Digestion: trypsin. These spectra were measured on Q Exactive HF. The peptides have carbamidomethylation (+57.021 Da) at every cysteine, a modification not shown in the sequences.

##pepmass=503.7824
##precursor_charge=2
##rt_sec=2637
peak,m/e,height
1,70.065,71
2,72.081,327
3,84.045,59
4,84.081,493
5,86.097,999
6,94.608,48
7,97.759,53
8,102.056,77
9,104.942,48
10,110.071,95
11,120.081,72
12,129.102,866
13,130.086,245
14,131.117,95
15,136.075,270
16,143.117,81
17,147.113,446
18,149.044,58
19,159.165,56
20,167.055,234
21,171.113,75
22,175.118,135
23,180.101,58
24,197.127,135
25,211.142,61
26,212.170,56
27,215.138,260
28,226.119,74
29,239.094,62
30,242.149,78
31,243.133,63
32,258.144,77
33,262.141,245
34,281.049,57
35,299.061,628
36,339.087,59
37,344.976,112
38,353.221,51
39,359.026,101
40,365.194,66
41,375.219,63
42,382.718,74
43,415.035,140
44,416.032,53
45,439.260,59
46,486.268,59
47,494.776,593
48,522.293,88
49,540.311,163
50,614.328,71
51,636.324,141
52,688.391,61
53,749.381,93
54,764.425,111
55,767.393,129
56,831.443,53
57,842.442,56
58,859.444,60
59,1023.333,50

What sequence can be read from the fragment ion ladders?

In neutral form, the 2+ precursor at m/z 503.7824 has a mass of 1005.550 Da.

Reading the y ions from the C-terminus, with water plus a proton (19.018) as the start:
y1 147.113: +128.095 = K
y2 262.141: +115.028 = D
y3 375.219: +113.078 = L/I
y4 522.293: +147.074 = F
y5 636.324: +114.031 = N
y6 764.425: +128.101 = K
Beyond the last y ion, up to the whole peptide (MH+): 242.13 = a gap that could be E + L/I, or K + N

The steps fix [242.13]KNFLDK, where a mass stands for residues that they leave open. Each L may be isoleucine.

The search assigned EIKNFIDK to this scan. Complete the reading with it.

EI accounts for the 242.13 gap (calc. 242.127).
Peptide mass: 1005.549 Da (calculated).

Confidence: high
Interpreted peaks: 86.097 [imm(L/I)], 129.102 [y1-H2O], 494.776 [p-H2O²⁺], 84.081 [imm(K-NH3)], 147.113 [y1], 215.138 [a2], 130.086 [y1-NH3], 262.141 [y2], 636.324 [y5], 764.425 [y6], 522.293 [y4], 102.056 [a1], 382.718 [y6²⁺], 120.081 [imm(F)], 614.328 [b5-H2O], 375.219 [y3], 243.133 [b2], 84.045 [imm(E-H2O)], 439.260 [y7²⁺], 842.442 [b7-H2O], 353.221 [b3-H2O]